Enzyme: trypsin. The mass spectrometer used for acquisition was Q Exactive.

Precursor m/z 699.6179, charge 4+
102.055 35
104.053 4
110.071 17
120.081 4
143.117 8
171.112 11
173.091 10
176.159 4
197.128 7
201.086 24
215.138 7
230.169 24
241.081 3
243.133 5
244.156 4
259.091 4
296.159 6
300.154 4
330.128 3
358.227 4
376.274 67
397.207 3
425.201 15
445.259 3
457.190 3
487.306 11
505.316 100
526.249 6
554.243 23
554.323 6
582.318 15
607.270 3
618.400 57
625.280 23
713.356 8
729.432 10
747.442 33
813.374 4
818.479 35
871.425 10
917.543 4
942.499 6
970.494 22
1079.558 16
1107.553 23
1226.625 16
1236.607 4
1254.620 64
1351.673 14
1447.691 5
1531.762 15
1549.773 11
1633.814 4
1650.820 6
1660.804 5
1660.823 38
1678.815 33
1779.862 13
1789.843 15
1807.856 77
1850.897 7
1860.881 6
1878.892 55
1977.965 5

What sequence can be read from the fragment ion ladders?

The precursor sits at m/z 699.6179 with charge 4+, so the neutral mass is 2794.442 Da.

y series read C-terminus first; origin at water plus a proton (19.018):
y1 376.274: +357.256 = K(+229.16)
y2 505.316: +129.042 = E
y3 618.400: +113.084 = L/I
y4 747.442: +129.042 = E
y5 818.479: +71.037 = A
y6 917.543: +99.064 = V
From the last y ion to the whole peptide (MH+): 1877.91 = unidentified residues

b series read N-terminus first; origin at a proton (1.007):
b1 358.227: +357.220 = Q with the terminal +229.16
b2 445.259: +87.032 = S
b3 582.318: +137.059 = H
b4 713.356: +131.038 = M
b6 871.425: +158.069 = possibly A + S, or G + T (order not shown)
b7 970.494: +99.069 = V
b8 1107.553: +137.059 = H
b9 1254.620: +147.067 = F
b10 1351.673: +97.053 = P
b12 1549.773: +198.100 = possibly P + T (order not shown)
b13 1678.815: +129.042 = E
b14 1807.856: +129.041 = E
b15 1878.892: +71.036 = A
b16 1977.965: +99.073 = V

These steps get as far as [TMT6plex]-QSHM<158.069>VHFP<198.100>EEAVAELEK[TMT6plex], leaving the gaps open. L = Leu or Ile.

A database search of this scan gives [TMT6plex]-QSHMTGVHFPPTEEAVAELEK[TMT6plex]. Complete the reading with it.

158.069 Da is TG, whose residues add up to 158.069.
198.100 Da is PT, whose residues add up to 198.100.
The whole peptide comes to 2794.437 Da, against 2794.442 measured.

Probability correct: 0.99
Fragment assignments:
y1: 376.274
y2: 505.316
y3: 618.400
y4: 747.442
y5: 818.479
y6: 917.543
b1: 358.227
b2: 445.259
b3: 582.318
b4: 713.356
b6: 871.425
b7: 970.494
b8: 1107.553
b9: 1254.620
b10: 1351.673
b12: 1549.773
b13: 1678.815
b14: 1807.856
b15: 1878.892
b16: 1977.965
y2-H2O: 487.306
y2-H2O 2+: 244.156
y4-H2O: 729.432
b9-H2O: 1236.607
b12-H2O: 1531.762
b13-H2O: 1660.804
b14-H2O: 1789.843
b15-H2O: 1860.881
a3: 554.323
a7: 942.499
a8: 1079.558
a9: 1226.625
a13: 1650.820
a14: 1779.862
a15: 1850.897
int AV-CO: 143.117
int AV: 171.112
int EA-CO: 173.091
int EA: 201.086
int EL-CO: 215.138
int EE-H2O: 241.081
int EL: 243.133
int EE: 259.091
int PPT: 296.159
int EAV: 300.154
int EEA: 330.128
int PPTE: 425.201
int PTEE: 457.190
int PPTEE: 554.243
int PPTEEA: 625.280
immonium E: 102.055
immonium M: 104.053
immonium H: 110.071
immonium F: 120.081
intact tag: 230.169